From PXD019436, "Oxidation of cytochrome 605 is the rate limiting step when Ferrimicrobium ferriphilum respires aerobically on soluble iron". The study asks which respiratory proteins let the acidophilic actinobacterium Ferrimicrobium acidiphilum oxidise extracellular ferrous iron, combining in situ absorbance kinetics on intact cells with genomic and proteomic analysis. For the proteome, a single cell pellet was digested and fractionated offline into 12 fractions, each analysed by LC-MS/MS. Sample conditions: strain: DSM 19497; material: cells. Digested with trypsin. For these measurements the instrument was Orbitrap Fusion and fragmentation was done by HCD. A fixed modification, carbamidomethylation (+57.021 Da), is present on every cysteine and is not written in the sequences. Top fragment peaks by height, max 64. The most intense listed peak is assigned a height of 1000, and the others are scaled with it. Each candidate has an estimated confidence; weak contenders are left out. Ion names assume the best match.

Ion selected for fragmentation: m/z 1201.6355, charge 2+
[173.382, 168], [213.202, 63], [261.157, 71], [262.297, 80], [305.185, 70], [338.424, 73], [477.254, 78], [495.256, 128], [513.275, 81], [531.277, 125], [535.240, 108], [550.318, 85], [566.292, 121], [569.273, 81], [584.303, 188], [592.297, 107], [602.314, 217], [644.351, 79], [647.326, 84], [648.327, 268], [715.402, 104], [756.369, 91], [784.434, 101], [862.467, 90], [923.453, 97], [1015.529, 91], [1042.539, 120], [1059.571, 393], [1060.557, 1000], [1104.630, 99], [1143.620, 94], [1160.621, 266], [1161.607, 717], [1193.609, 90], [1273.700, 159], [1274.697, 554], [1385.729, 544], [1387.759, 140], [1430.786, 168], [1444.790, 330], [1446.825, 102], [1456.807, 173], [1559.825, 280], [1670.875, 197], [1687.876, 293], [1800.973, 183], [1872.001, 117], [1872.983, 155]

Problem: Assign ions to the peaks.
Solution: 305.19 (y3 +TGK) | 535.24 (y5 +N(deam)D) | 648.33 (y6 +I) | 862.47 (y8 +TI) | 1060.56 (y10 +PT) | 1161.61 (y11 +T) | 1274.70 (y12 +L) | 1387.76 (y13 +L) | 1444.79 (y14 +G) | 1559.83 (y15 +D) | 1687.88 (y16 +Q) | 1800.97 (y17 +L) | 1872.00 (y18 +A) | 1015.53 (y20(2+) +SA) | 531.28 (b6) | 602.31 (b7 +A) | 715.40 (b8 +L) | 1042.54 (y10-H2O) | 1670.88 (y16-NH3) | 513.28 (b6-H2O) | 584.30 (b7-H2O)

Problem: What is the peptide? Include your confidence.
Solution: {"LATSSAALQDGLLTPTTIIN(deam)DTGK": "95%"}

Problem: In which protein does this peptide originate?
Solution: Penicillin-binding protein PbpB (pbpB1, A0A0D8FXR8), residues 342 to 365.

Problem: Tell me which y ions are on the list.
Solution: y3, y5, y6, y8, y10, y11, y12, y13, y14, y15, y16, y17, y18 and y20.

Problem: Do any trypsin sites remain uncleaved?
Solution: No, none.